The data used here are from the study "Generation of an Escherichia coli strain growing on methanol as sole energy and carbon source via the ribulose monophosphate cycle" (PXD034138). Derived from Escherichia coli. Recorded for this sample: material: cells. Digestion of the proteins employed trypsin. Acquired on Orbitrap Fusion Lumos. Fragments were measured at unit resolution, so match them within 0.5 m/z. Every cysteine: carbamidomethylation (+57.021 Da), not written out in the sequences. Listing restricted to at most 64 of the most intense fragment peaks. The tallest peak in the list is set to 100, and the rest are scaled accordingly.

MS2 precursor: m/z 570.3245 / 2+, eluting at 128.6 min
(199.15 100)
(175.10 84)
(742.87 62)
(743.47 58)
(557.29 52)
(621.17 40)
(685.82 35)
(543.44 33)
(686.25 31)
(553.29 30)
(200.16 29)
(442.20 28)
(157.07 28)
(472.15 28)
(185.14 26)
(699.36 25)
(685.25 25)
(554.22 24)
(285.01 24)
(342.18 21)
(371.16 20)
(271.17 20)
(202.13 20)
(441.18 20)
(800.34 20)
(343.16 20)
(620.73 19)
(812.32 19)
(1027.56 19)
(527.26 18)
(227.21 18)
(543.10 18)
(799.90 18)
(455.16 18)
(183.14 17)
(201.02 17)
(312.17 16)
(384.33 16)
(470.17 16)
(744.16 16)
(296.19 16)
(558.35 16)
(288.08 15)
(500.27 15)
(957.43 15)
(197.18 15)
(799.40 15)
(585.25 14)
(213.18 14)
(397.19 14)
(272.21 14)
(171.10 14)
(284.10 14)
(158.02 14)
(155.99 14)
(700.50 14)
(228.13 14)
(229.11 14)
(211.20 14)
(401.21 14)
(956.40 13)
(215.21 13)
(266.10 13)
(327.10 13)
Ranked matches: {"[Gln->pyro-Glu]-QAAEAITALLR": "98%"}
Modified residues: cyclisation to pyroglutamate on the N-terminus; Chemical formula: C50H86N14O16; Bonds covered: 6 of 10; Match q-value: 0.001; Protein match: Maltose regulon regulatory protein MalI (malI, P18811); Protein positions: 229-239; Taxon: Escherichia coli; Precursor neutral mass: 1138.634 Da; Residues whose order the peaks leave open: Q1-A2, A3-A5, I6-T7
Matched peaks: 175.10 [y1+] | 686.25 [y6+] | 157.07 [y1-H2O+] | 472.15 [y4+] | 455.16 [y4-NH3+] | 183.14 [b2+] | 288.08 [y2+] | 957.43 [y9+] | 401.21 [y3+]